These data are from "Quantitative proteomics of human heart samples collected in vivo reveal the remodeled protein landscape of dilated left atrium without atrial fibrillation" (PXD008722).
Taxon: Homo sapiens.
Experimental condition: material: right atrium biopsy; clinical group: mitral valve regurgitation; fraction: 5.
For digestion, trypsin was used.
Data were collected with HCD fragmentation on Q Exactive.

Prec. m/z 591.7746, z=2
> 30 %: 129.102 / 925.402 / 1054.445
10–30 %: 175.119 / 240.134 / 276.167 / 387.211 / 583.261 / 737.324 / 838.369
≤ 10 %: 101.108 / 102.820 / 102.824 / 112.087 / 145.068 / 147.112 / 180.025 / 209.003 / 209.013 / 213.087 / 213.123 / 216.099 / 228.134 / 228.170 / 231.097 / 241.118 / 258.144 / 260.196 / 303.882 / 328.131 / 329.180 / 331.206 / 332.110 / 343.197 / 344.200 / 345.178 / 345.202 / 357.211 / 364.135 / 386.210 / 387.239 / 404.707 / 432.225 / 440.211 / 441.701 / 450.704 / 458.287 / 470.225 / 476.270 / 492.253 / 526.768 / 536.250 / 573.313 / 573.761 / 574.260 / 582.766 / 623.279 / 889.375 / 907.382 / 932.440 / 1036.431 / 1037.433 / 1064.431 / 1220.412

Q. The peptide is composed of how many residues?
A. 10 residues long.

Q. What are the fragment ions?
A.
mz,ion
175.119,y1 +R
276.167,y2 +T
536.250,y4 +ME
623.279,y5 +S
737.324,y6 +N
838.369,y7 +T
925.402,y8 +S
1054.445,y9 +E
258.144,b2 +KE
345.178,b3 +S
907.382,b8
1036.431,y9-H2O
240.134,b2-H2O
241.118,b2-NH3
889.375,b8-H2O
101.108,a1
582.766,prec-H2O^2+
583.261,prec-NH3^2+
213.087,int(ET-H2O)
216.099,int(TN)
231.097,int(ET)
112.087,Imm-R-NH3

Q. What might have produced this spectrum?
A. KESTNSMETR
P(correct): 0.99
Other candidates: none found

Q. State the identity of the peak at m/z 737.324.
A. The peak at m/z 737.324 is y6: the last 6 residues (NSMETR), charge 1+.

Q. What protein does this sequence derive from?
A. Prefoldin subunit 3 (VBP1, P61758), residues 95 to 104.

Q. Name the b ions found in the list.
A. b2, b3 and b8.